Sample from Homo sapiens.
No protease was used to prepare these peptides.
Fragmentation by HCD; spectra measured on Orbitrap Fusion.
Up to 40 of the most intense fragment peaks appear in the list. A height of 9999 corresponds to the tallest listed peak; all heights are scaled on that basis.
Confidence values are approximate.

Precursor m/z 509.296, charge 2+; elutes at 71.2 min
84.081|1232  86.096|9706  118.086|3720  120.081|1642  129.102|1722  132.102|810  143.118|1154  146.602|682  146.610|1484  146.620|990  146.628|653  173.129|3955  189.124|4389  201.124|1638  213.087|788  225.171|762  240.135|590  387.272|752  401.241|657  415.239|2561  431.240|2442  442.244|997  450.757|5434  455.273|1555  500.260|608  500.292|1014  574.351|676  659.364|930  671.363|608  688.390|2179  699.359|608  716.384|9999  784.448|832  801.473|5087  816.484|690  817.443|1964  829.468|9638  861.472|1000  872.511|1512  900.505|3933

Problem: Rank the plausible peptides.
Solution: RLANFGGLAV (99%)

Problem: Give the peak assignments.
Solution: 86.10 (imm(L/I)) | 118.09 (y1) | 120.08 (imm(F)) | 189.12 (y2) | 415.24 (b8²⁺) | 442.24 (b9-NH3²⁺) | 450.76 (b9²⁺) | 455.27 (b4) | 500.29 (parent-H2O²⁺) | 659.36 (b6) | 688.39 (a7) | 699.36 (b7-NH3) | 716.38 (b7) | 801.47 (a8) | 829.47 (b8) | 872.51 (a9) | 900.51 (b9)